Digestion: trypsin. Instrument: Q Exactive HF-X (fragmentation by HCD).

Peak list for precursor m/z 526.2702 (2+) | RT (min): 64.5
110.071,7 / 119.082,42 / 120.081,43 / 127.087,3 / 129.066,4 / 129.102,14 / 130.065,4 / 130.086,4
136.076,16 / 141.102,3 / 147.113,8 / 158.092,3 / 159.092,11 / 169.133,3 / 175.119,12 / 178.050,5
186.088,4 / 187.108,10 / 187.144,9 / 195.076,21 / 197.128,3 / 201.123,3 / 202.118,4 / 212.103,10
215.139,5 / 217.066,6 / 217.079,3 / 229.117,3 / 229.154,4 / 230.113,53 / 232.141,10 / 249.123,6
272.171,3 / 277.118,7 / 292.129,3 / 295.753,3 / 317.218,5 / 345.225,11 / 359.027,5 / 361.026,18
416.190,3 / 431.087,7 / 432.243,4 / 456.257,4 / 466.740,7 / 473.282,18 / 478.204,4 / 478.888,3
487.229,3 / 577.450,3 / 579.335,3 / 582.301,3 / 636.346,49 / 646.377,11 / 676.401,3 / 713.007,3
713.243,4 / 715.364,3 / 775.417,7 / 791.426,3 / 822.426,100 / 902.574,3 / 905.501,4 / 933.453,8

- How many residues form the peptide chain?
  Its length is 8 residues.

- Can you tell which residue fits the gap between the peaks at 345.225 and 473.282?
  The observed gap, 128.057, agrees with the residue mass of glutamine (Q), 128.059.

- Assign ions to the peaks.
  175.119 → y1
232.141 → y2
345.225 → y3
473.282 → y4
636.346 → y5
822.426 → y6
230.113 → b2
416.190 → b3
158.092 → y1-NH3
456.257 → y4-NH3
933.453 → y7-NH3
212.103 → b2-H2O
202.118 → a2
292.129 → int(YQ)
136.076 → imm. Y
159.092 → imm. W

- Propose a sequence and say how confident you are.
  TQWYQLGR
Certainty: firm, 99%